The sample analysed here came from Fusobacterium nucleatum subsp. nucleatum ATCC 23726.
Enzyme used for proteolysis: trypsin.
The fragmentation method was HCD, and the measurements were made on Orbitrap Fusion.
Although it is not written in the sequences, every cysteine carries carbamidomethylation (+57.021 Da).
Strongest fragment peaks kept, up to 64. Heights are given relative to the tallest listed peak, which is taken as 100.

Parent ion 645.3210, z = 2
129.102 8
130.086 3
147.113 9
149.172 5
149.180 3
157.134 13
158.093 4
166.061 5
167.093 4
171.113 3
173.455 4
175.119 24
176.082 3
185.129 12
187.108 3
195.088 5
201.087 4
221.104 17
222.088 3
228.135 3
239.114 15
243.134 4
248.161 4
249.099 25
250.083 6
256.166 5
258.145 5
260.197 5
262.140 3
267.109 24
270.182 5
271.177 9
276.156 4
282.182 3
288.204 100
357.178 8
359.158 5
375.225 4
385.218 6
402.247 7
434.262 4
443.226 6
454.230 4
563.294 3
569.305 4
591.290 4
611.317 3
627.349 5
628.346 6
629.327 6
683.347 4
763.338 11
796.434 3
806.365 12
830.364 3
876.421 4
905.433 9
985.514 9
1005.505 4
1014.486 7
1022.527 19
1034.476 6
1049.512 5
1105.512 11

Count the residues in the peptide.
The peptide is 12 residues long.

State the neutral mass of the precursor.
Neutral mass = 2 × (m/z − 1.00728) = 1288.627 Da.

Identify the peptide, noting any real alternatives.
1) ALAEVGSRDDEK, probability 0.99

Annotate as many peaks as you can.
129.102 -> y1-H2O, 130.086 -> y1-NH3, 147.113 -> y1, 157.134 -> a2, 185.129 -> b2, 256.166 -> b3, 258.145 -> y2-H2O, 276.156 -> y2, 806.365 -> y7, 905.433 -> y8, 1014.486 -> b10, 1034.476 -> y9, 1105.512 -> y10